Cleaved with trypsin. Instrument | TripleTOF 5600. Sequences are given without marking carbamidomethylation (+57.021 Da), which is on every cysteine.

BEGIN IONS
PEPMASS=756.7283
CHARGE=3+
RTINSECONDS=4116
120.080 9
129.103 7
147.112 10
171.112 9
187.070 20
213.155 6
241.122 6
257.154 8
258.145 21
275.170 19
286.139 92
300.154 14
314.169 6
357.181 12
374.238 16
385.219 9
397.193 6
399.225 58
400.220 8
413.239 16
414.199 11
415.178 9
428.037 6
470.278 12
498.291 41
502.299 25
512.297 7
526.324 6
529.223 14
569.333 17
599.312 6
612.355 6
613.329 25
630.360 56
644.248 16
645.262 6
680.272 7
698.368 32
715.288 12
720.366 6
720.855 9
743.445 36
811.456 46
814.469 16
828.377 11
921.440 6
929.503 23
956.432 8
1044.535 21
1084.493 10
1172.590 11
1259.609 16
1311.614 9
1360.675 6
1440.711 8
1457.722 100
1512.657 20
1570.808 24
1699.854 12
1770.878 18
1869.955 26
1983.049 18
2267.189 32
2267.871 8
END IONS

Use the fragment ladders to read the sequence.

Precursor at m/z 756.7283 and 3+, hence neutral mass 2267.163 Da.

y ions, from the C-terminus, starting at water plus a proton (19.018):
y1 147.112: +128.094 = K
y2 275.170: +128.058 = Q
y3 374.238: +99.068 = V
y4 502.299: +128.061 = Q
y5 630.360: +128.061 = Q
y6 743.445: +113.085 = L/I
y7 814.469: +71.024 = A
y8 929.503: +115.034 = D
y9 1044.535: +115.032 = D
y10 1172.590: +128.055 = Q
y11 1259.609: +87.019 = S
y12 1360.675: +101.066 = T
y13 1457.722: +97.047 = P
y14 1570.808: +113.086 = L/I
y15 1699.854: +129.046 = E
y16 1770.878: +71.024 = A
y17 1869.955: +99.077 = V
y18 1983.049: +113.094 = L/I
The gap from the last y ion to the whole peptide (MH+) is 285.12, which corresponds to a gap that this step does not resolve

Series: b; read from: N-terminus; start: a proton (1.007):
b(n) 187.070: +186.063 = a gap that could be W, or A + D, or E + G
b(n) 286.139: +99.069 = V
b(n) 399.225: +113.086 = L/I
b(n) 498.291: +99.066 = V
b(n) 569.333: +71.042 = A
b(n) 698.368: +129.035 = E
b(n) 811.456: +113.088 = L/I

These steps get as far as (186.063 Da)VLVAELPTSQDDALQQVQK, leaving the gaps open. Leu and Ile weigh the same, so both are written L.

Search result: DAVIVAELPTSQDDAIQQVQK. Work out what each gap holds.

The gap of 186.063 is DA, calculated 186.064.
Calculated mass 2267.165 Da; observed 2267.163 Da.

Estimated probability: 99%
Matched peaks: 147.112 = y1; 275.170 = y2; 374.238 = y3; 502.299 = y4; 630.360 = y5; 743.445 = y6; 814.469 = y7; 929.503 = y8; 1044.535 = y9; 1172.590 = y10; 1259.609 = y11; 1360.675 = y12; 1457.722 = y13; 1570.808 = y14; 1699.854 = y15; 1770.878 = y16; 1869.955 = y17; 1983.049 = y18; 187.070 = b2; 286.139 = b3; 399.225 = b4; 498.291 = b5; 569.333 = b6; 698.368 = b7; 811.456 = b8; 129.103 = y1-H2O; 613.329 = y5-NH3; 1440.711 = y13-NH3; 720.366 = y13-H2O 2+; 720.855 = y13-NH3 2+; 258.145 = a3; 171.112 = int. AV; 300.154 = int. VAE; 314.169 = int. AEL; 413.239 = int. IVAE; 414.199 = int. PTSQ; 529.223 = int. PTSQD; 644.248 = int. PTSQDD